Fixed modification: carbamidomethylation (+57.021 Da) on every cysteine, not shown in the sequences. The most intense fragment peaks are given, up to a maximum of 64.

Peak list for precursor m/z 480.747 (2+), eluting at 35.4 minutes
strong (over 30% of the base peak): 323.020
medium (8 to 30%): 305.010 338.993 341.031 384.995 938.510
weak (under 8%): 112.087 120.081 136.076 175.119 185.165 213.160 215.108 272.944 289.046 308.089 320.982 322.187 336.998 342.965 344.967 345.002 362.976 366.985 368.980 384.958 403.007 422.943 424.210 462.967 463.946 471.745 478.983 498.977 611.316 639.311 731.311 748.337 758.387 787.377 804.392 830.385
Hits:
1. IVFQEFR and a sodium ion in place of a proton (+21.982 Da), position not fixed by the fragments	40%
Identified fragments: 112.087 (imm. R-NH3), 120.081 (imm. F), 175.119 (y1+), 185.165 (a2+), 213.160 (b2+), 322.187 (y2+), 424.210 (y6++), 471.745 (prec-H2O++), 611.316 (a5+), 639.311 (b5+), 731.311 (y5-NH3+), 748.337 (y5+), 830.385 (y6-NH3+)

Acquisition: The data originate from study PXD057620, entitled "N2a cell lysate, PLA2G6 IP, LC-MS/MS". Origin (species): Mus musculus. Proteins were digested with trypsin. Peptides were fragmented with HCD and the spectra were recorded on Q Exactive.